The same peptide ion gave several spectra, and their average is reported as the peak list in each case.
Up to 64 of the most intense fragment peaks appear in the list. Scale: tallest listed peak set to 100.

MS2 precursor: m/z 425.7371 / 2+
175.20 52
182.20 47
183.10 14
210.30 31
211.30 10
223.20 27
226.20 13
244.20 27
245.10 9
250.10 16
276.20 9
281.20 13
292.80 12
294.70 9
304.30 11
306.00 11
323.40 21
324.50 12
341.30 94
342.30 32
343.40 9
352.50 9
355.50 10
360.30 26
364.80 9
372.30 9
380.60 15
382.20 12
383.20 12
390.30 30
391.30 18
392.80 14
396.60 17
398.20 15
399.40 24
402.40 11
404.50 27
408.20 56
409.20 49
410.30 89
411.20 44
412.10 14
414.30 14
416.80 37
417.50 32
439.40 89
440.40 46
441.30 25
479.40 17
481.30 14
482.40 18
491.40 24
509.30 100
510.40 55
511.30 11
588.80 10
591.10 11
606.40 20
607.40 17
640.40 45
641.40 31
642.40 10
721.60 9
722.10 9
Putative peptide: Q[Gln->pyro-Glu]VAEVPPK (fairly confident)
Modifications: cyclisation to pyroglutamate on Q1
Elemental formula: C39H63N9O12
Bonds covered: 3 of 7
Residues whose order the peaks leave open: Q1-V2, A3-V5, P7-K8
What each peak is:
| m/z | ion |
|---|---|
| 226.20 | y2-H2O |
| 244.20 | y2 |
| 341.30 | y3 |
| 416.80 | p-H2O(2+) |
| 640.40 | y6 |

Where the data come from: In terms of species, the sample is from Gallus gallus. Fragmentation: CID. Low-resolution MS/MS; allow 0.5 m/z on fragment masses.